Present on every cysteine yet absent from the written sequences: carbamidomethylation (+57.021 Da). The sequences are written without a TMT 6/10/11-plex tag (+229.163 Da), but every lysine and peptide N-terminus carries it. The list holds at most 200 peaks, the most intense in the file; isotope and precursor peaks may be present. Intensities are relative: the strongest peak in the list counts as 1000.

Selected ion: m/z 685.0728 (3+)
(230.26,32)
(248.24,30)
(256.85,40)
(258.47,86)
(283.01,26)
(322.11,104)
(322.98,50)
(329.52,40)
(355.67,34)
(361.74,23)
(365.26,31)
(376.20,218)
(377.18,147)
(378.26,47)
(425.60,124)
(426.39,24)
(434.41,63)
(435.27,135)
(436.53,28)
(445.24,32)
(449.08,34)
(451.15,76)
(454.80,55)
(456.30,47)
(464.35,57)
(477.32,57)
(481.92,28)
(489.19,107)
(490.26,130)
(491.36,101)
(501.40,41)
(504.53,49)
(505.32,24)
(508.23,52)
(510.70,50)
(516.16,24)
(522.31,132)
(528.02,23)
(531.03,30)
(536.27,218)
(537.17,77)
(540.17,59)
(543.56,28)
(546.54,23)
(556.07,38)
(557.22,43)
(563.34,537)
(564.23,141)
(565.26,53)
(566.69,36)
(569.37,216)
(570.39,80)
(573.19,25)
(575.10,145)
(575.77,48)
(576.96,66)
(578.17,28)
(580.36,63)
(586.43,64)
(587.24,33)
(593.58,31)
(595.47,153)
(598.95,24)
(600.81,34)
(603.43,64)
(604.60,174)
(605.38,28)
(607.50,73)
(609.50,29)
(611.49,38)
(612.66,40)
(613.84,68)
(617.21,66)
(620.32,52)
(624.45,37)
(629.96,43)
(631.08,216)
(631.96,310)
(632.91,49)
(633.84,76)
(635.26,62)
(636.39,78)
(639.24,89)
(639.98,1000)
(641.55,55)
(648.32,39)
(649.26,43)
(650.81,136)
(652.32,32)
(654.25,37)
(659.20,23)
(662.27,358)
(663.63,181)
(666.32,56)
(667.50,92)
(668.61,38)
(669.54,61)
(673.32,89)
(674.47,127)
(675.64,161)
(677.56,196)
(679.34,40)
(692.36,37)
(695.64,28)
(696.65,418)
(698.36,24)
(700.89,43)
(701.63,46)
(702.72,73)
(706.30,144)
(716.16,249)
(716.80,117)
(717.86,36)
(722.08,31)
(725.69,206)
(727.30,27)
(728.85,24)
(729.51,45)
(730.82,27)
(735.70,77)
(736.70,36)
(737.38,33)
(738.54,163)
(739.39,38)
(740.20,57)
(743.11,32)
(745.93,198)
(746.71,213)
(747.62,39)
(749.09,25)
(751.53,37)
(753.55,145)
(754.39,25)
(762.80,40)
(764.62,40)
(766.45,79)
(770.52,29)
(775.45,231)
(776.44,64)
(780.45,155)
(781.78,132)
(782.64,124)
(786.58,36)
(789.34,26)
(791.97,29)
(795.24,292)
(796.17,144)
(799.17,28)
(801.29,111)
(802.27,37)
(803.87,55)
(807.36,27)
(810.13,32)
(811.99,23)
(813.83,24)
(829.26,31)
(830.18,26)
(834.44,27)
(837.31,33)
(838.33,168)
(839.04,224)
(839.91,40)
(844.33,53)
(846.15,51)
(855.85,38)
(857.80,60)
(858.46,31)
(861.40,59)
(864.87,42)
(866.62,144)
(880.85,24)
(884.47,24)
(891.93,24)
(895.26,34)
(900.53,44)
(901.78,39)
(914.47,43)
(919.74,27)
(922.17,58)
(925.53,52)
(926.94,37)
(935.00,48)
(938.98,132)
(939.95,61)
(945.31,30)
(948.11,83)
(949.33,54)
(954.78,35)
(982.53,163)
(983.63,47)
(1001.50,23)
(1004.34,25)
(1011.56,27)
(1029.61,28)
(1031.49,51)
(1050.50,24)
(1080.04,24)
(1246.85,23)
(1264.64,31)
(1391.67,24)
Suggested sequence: LIILAN(+0.98)GGPQALVQIM(+15.99)R (90%)
PTMs: deamidation on N6 and oxidation on M16; Theoretical neutral mass: 2052.1968 Da; Backbone bonds with an ion: 11 of 16; Protein match: Junction plakoglobin (JUP, P14923); Organism: Homo sapiens
Ion assignments: 322.11 y(2), 435.27 y(3), 563.34 y(4), 662.27 y(5), 775.45 y(6), 536.27 y(9)++, 650.81 y(12)++, 456.30 b(2), 569.37 b(3), 753.55 b(5), 925.53 b(7), 982.53 b(8), 604.60 b(10)++, 639.98 b(11)++, 696.65 b(12)++, 745.93 b(13)++, 866.62 b(15)++, 595.47 b(10)-H2O++, 631.08 b(11)-H2O++, 564.23 y(4) isotope, 570.39 b(3) isotope, 754.39 b(5) isotope, 776.44 y(6) isotope, 983.63 b(8) isotope

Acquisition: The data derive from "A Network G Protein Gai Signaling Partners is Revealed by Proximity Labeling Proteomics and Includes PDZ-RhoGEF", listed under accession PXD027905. Sample origin: Homo sapiens. The peptides come from proteins digested with trypsin. Fragmentation by CID; spectra measured on Orbitrap Fusion. MS2 resolution: low (0.5 m/z tolerance).